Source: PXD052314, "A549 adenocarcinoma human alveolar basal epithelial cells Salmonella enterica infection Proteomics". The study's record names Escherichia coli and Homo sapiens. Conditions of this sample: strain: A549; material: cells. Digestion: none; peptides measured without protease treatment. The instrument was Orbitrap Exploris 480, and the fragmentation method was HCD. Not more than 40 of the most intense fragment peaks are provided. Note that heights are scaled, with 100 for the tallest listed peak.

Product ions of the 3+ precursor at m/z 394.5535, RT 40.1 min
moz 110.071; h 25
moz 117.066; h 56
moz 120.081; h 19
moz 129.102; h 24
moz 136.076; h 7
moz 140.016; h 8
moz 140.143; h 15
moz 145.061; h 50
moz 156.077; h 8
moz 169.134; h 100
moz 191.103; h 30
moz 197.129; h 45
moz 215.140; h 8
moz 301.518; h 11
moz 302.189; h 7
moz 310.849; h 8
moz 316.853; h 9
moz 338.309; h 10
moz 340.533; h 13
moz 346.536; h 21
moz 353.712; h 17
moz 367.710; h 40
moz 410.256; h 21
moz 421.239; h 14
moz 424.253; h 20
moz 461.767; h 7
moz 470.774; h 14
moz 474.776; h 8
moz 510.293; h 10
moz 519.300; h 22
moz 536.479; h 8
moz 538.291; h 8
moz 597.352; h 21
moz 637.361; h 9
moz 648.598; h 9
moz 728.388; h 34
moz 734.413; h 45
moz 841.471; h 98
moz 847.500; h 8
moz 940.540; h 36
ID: GSPVLMRHLTA
Confidence: 0.99
Close rivals: none close
Molecular formula: C51H88N16O14S
Theoretical neutral mass: 1180.6387 Da
Mass error: +0.0 ppm
Share of listed intensity explained: 70%
Cleavages seen: 6 of 10
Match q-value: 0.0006
Protein's organism: Homo sapiens
Residues whose order the peaks leave open: G1-S2, R7-L9, T10-A11
Assigned peaks: 110.071 imm(H); 117.066 a2; 145.061 b2; 169.134 int. PV-CO; 191.103 y2; 197.129 int. PV; 215.140 int. LT; 346.536 y9+++; 421.239 y7++; 461.767 y8-H2O++; 470.774 y8++; 510.293 y9-H2O++; 519.300 y9++; 538.291 b10-NH3++; 597.352 y5; 728.388 y6; 734.413 int. PVLMRH; 841.471 y7; 940.540 y8